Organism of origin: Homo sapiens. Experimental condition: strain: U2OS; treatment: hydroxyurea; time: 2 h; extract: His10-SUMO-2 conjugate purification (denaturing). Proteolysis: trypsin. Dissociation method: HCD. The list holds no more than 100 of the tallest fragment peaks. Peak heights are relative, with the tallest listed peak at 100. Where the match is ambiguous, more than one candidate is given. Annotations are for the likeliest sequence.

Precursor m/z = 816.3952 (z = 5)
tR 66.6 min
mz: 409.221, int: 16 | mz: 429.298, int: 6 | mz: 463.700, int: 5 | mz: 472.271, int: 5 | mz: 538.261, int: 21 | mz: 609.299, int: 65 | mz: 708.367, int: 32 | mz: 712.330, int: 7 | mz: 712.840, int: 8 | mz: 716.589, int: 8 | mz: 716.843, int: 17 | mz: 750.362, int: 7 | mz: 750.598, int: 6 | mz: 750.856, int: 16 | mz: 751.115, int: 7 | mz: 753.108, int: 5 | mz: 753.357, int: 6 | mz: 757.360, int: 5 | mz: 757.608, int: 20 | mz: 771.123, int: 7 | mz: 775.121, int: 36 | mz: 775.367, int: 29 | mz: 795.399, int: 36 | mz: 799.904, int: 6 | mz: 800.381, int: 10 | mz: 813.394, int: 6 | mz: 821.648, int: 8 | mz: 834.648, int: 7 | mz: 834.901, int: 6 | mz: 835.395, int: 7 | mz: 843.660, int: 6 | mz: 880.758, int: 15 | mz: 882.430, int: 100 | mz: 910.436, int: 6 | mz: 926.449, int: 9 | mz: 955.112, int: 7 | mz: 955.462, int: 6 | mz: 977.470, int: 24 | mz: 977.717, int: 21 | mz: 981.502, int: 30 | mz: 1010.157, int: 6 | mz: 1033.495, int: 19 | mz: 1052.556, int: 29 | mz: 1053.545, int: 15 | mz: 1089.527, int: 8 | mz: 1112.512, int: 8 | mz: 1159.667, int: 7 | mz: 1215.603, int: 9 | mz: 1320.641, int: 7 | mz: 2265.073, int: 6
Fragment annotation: [(409.221, "y3"), (538.261, "y4"), (609.299, "y5"), (708.367, "y6"), (795.399, "y7"), (882.430, "y8"), (981.502, "y9"), (1215.603, "y11"), (775.367, "b7"), (955.112, "b25^3"), (757.360, "b7-18")]
Peptide candidates:
1. TASLC[+57.0215]LERTDVC[+57.0215]HEAEPVRTLAEHSYAVSSVAEAYR, fairly high, 90%
Share of listed intensity explained: 46%
Bonds covered: 9 of 35
From protein: Zinc finger and BTB domain-containing protein 38 (ZBTB38, Q8NAP3)
Residues: 198-233